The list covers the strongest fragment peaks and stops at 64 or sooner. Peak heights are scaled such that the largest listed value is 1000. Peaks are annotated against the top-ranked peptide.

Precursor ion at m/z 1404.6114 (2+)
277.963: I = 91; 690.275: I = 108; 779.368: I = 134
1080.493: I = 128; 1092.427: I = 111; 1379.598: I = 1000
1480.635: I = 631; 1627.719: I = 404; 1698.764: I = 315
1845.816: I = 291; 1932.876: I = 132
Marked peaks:
  690.275 b6
  779.368 y7
  1080.493 y10
  1092.427 b9-H2O
  1379.598 y13
  1480.635 y14
  1627.719 y15
  1698.764 y16
  1845.816 y17
  1932.876 y18
Possible peptides:
  NTVEMDWSFAFTPSDVSDMTATEAR (strong)
Chemical formula: C120H178N30O44S2 | Monoisotopic mass: 2807.2055 Da | Precursor error: +1.0 ppm | Backbone bonds with an ion: 9 of 24 | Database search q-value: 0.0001 | Taxon: Saccharomyces cerevisiae | Stretches of unproven order: N1-D6, P13-D15, V16-D18, M19-R25

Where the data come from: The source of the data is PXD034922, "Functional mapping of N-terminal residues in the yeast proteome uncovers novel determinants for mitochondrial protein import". The sample was prepared from Saccharomyces cerevisiae. Recorded for this sample: strain: BY4741; material: cells; genotype: ARD1-protein A tagged; treatment: bait Ard1p (NatA); extract: IgG affinity purification of translating ribosomes (sel-TRAP). Cleavage enzyme: trypsin. The instrument was Q Exactive, and the fragmentation method was HCD.